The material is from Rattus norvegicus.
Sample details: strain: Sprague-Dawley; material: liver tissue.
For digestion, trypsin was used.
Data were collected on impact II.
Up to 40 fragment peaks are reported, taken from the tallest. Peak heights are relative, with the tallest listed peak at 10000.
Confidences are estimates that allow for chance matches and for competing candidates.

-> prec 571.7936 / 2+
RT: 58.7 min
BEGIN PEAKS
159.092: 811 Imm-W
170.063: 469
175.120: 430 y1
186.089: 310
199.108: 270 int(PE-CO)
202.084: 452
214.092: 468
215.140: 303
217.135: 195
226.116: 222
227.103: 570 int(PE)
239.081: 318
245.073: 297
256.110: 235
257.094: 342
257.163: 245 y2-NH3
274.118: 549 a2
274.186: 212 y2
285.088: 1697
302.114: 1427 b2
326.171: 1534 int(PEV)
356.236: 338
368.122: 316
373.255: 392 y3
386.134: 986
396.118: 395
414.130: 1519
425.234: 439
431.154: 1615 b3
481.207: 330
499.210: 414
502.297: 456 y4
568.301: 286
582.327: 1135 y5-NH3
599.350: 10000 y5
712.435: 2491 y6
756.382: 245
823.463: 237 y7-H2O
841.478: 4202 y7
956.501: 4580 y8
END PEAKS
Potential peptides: {"WDELPEVVR": 0.99}
Chemical formula: C52H79N13O16
Calculated monoisotopic mass: 1141.5768 Da
Precursor mass error: -3.6 ppm
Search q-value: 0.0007
From protein: D-beta-hydroxybutyrate dehydrogenase, mitochondrial (Bdh1, P29147)
Position in protein: 261-269
Precursor neutral mass: 1141.573 Da
Specificity: one end was not made by the enzyme
Stretches of unproven order: none